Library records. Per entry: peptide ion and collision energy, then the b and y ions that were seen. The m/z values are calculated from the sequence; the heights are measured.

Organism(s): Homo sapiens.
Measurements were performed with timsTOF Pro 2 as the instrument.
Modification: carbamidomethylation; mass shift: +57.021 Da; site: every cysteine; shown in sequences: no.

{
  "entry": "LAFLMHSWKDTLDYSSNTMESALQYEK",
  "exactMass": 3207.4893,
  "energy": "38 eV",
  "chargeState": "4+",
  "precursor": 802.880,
  "mz_array": [439.219, 567.277, 680.361, 713.380, 751.398, 779.890, 838.430, 904.937, 948.453, 967.473, 986.492, 1005.475, 1047.962, 1055.999, 1098.514, 1199.561, 1313.604, 1321.617],
  "intensity_array": [82, 56, 44, 42, 62, 35, 26, 13, 100, 49, 15, 41, 13, 36, 44, 37, 30, 52],
  "assignment": ["y3", "y4", "y5", "b6", "y6", "b13²⁺", "y7", "b15²⁺", "b16²⁺", "y8", "b8", "b17²⁺", "y18²⁺", "b18²⁺", "y9", "y10", "y11", "b23²⁺"]
}

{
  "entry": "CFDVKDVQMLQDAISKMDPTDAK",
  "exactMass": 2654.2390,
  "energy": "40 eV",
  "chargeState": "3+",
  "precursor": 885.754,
  "mz_array": [423.133, 531.277, 553.282, 562.249, 646.304, 740.334, 765.324, 777.345, 905.440, 945.969, 992.472, 1062.992, 1123.491, 1219.555, 1291.620, 1419.678, 1479.661],
  "intensity_array": [75, 61, 76, 100, 45, 72, 32, 24, 47, 70, 19, 57, 57, 38, 22, 32, 61],
  "assignment": ["b3", "y5", "y10²⁺", "b9²⁺", "y6", "b12²⁺", "b6", "y7", "y8", "y17²⁺", "y9", "b18²⁺", "b9", "b21²⁺", "y12", "y13", "b12"]
}

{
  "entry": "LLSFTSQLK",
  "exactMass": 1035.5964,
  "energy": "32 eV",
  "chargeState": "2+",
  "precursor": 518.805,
  "mz_array": [227.175, 260.197, 314.207, 388.255, 475.287, 576.335, 723.404, 777.414, 810.436, 923.520],
  "intensity_array": [66, 58, 47, 51, 37, 63, 98, 49, 100, 10],
  "assignment": ["b2", "y2", "b3", "y3", "y4", "y5", "y6", "b7", "y7", "y8"]
}

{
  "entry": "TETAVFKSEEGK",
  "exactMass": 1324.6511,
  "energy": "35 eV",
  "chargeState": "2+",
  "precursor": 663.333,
  "mz_array": [332.145, 333.177, 403.182, 462.219, 502.251, 549.251, 649.319, 677.346, 777.414, 824.415, 923.483, 993.489, 994.520, 1095.568, 1122.531],
  "intensity_array": [100, 46, 37, 59, 35, 43, 21, 75, 33, 69, 37, 37, 47, 19, 39],
  "assignment": ["b3", "y3", "b4", "y4", "b5", "y5", "b6", "y6", "b7", "y7", "y8", "b9", "y9", "y10", "b10"]
}

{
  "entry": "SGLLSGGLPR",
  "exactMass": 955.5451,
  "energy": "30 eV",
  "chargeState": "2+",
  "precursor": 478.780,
  "mz_array": [458.261, 499.299, 586.331, 699.415, 869.520],
  "intensity_array": [24, 70, 79, 100, 56],
  "assignment": ["b5", "y5", "y6", "y7", "y9"]
}